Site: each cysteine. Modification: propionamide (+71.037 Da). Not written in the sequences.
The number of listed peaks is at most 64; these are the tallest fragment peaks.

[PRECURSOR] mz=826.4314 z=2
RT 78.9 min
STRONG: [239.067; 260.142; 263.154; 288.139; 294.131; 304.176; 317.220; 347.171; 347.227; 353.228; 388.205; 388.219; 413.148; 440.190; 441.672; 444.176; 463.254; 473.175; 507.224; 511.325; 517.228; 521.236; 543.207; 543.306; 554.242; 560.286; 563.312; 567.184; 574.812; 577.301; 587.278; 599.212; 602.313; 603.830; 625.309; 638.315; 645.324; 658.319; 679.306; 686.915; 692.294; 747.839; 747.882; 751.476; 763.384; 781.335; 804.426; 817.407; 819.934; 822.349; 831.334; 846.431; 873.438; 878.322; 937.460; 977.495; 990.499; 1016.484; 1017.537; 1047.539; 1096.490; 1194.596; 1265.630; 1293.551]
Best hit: CLVAFGNLAELESSK, probability 99%
Modifications: only the fixed ones; Theoretical neutral mass: 1650.8287 Da; Mass error: +11.8 ppm; Bond coverage: 7 of 14; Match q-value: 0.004; Species: Homo sapiens; Measured neutral mass: 1650.848 Da; Order taken from the database: C1-L2, N7-L8, A9-E10, L11-K15
Annotated peaks: {"260.142": "a2", "288.139": "b2", "563.312": "y5", "763.384": "y7", "817.407": "precursor-H2O^2", "990.499": "y9", "1047.539": "y10", "1194.596": "y11", "1265.630": "y12"}

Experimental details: The sample under study is from Homo sapiens. Pathological Tau was isolated from post-mortem brains of people with different tauopathies (Alzheimer disease, familial AD, chronic traumatic encephalopathy, corticobasal degeneration, Pick's disease, progressive supranuclear palsy, dementia with Lewy bodies) and healthy controls to map disease-specific post-translational modifications. This subset holds data-dependent acquisition runs of sarkosyl-insoluble Tau fractions from Alzheimer disease and chronic traumatic encephalopathy cases. Digestion of the proteins employed trypsin. The peptides were measured on timsTOF Pro.